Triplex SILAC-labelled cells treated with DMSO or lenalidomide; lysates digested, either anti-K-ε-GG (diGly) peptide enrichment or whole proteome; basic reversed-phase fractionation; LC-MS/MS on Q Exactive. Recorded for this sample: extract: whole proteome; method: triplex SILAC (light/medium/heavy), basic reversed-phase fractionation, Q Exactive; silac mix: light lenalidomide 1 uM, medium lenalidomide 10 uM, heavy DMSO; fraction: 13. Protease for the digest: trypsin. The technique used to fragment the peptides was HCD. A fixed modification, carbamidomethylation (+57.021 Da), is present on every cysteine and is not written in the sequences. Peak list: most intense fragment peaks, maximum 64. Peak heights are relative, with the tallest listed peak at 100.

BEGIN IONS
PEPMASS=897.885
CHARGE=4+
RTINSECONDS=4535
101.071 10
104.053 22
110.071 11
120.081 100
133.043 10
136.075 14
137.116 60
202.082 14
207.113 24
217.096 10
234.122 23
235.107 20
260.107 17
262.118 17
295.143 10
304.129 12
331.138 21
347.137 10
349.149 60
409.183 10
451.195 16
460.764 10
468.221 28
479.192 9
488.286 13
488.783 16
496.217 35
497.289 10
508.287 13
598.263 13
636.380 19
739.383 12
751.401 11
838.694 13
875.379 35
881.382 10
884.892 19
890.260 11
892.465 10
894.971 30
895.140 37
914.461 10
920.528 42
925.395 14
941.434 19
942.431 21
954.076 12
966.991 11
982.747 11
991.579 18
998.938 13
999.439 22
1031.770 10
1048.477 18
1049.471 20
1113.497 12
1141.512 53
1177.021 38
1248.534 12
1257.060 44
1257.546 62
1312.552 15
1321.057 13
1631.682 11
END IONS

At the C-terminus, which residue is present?
R, that is, arginine.

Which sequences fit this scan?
{"FSNFFSSMQCAGEVDLHTENEEDYDKYGIR": "99%"}

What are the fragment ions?
| m/z | ion |
|---|---|
| 101.07 | imm(Q) |
| 104.05 | imm(M) |
| 110.07 | imm(H) |
| 120.08 | imm(F) |
| 133.04 | imm(C(cam)) |
| 136.08 | imm(Y) |
| 202.08 | int. SN |
| 207.11 | a2+ |
| 217.10 | b2-H2O+ |
| 234.12 | int. NF-CO |
| 235.11 | b2+ |
| 260.11 | int. MQ |
| 262.12 | int. NF |
| 295.14 | int. FF |
| 331.14 | b3-H2O+ |
| 347.14 | int. SMQ |
| 349.15 | b3+ |
| 409.18 | int. NFF |
| 468.22 | a4+ |
| 479.19 | b4-NH3+ |
| 496.22 | b4+ |
| 508.29 | y4+ |
| 636.38 | y5+ |
| 751.40 | y6+ |
| 884.89 | y14++ |
| 914.46 | y7+ |
| 941.43 | y15++ |
| 982.75 | y25+++ |
| 998.94 | y16++ |
| 999.44 | y16++ M+1 |
| 1031.77 | y26+++ |
| 1048.48 | y17++ |
| 1141.51 | y19++ |
| 1177.02 | y20++ |
| 1248.53 | y21-NH3++ |
| 1257.06 | y21++ |
| 1312.55 | y22-NH3++ |
| 1321.06 | y22++ |

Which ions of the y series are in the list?
y4, y5, y6, y7, y14, y15, y16, y17, y19, y20, y21, y22, y25 and y26.